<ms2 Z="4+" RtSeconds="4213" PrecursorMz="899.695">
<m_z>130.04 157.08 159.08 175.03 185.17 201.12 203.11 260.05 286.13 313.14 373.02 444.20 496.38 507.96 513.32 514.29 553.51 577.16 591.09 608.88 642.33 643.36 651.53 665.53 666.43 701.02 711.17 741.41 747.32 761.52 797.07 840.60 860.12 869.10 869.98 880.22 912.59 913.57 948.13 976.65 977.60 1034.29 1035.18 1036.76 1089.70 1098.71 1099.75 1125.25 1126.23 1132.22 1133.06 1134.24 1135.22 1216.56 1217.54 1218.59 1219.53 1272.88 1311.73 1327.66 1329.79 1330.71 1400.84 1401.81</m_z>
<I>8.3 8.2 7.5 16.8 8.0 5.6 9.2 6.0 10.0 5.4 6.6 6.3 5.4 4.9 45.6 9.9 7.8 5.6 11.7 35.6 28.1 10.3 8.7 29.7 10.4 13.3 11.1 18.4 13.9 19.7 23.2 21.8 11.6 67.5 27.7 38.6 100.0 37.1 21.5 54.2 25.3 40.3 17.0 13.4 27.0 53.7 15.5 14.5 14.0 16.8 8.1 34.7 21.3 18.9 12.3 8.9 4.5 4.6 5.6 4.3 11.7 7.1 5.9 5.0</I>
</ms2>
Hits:
- TTTWTRPIMQLAEDGASGSATNSNNHLVEPQIR 99%
PTMs: none; Calculated monoisotopic mass: 3594.7485 Da; Intensity explained: 71%; Backbone bonds with an ion: 18 of 32; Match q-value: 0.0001; Protein match: E3 ubiquitin-protein ligase NEDD4-like (Nedd4l, Q8CFI0); Residues: 439-471; Organism: Mus musculus; Order not fixed by the main ion series: T3-R6, P7-Q10, T21-N24, N25-L27, P30-I32
Matched peaks:
| m/z | ion |
|---|---|
| 175.03 | y1 |
| 513.32 | y4 |
| 642.33 | y5 |
| 741.41 | y6 |
| 553.51 | y9++ |
| 761.52 | y13++ |
| 797.07 | y14++ |
| 840.60 | y15++ |
| 869.10 | y16++ |
| 912.59 | y17++ |
| 948.13 | y18++ |
| 976.65 | y19++ |
| 651.53 | y19+++ |
| 1034.29 | y20++ |
| 1098.71 | y21++ |
| 1134.24 | y22++ |
| 1132.22 | y31+++ |
| 203.11 | b2 |
| 747.32 | b6 |
| 1216.56 | b10 |
| 1329.79 | b11 |
| 665.53 | b11++ |
| 1400.84 | b12 |
| 701.02 | b12++ |
| 157.08 | y1-H2O |
| 860.12 | y16-H2O++ |
| 1089.70 | y21-H2O++ |
| 185.17 | b2-H2O |
| 286.13 | b3-H2O |
| 608.88 | b10++ or y17+++ |
| 159.08 | immonium W |
| 514.29 | y4 isotope |
| 643.36 | y5 isotope |
| 1217.54 | b10 isotope |
| 1330.71 | b11 isotope |
| 1401.81 | b12 isotope |

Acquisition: Organism of origin: Mus musculus. Conditions of this sample: strain: Swiss; material: brain synaptic membrane fraction; time: postnatal day 15. Protease: trypsin. Peptides were fragmented with HCD and the spectra were recorded on Orbitrap Fusion. Low-resolution MS/MS; allow 0.5 m/z on fragment masses.